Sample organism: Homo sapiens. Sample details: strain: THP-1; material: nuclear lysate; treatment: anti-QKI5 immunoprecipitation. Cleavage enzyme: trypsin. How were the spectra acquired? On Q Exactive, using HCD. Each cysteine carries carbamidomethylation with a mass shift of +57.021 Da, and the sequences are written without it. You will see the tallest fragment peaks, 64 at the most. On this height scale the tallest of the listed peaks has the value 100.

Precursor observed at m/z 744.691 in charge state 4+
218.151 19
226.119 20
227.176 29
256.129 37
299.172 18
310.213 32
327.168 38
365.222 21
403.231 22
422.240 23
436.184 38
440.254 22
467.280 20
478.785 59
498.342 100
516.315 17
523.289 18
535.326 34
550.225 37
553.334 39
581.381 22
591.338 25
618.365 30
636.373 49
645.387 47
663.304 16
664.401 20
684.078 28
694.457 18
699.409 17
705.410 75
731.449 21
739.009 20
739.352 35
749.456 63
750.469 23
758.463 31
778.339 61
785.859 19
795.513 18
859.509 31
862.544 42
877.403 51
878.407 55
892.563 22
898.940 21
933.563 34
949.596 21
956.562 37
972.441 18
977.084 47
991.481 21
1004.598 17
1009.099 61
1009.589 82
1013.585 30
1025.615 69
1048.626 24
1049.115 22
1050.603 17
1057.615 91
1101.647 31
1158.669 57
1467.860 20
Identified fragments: 226.119 (internal GPA), 227.176 (b2), 256.129 (internal TGP), 310.213 (b3-H2O), 327.168 (internal TGPA), 365.222 (internal PAPV), 478.785 (y8++), 498.342 (y4), 535.326 (b6-H2O), 553.334 (b6), 581.381 (y5-CH4SO), 591.338 (y11++), 705.410 (y20+++), 731.449 (b8-H2O), 749.456 (b8), 758.463 (y6), 795.513 (y7-CH4SO), 859.509 (y7), 862.544 (b9), 892.563 (y8-CH4SO), 956.562 (y8), 977.084 (y19-CH4SO++), 1009.099 (y19++), 1013.585 (y9), 1025.615 (y20-CH4SO++), 1057.615 (y20++)
Match: IITGPAPVLPPAALR(+28.03)TPTPAGPTIM(+15.99)PLIR
Confidence: 0.35
Neutral mass: 2974.735 Da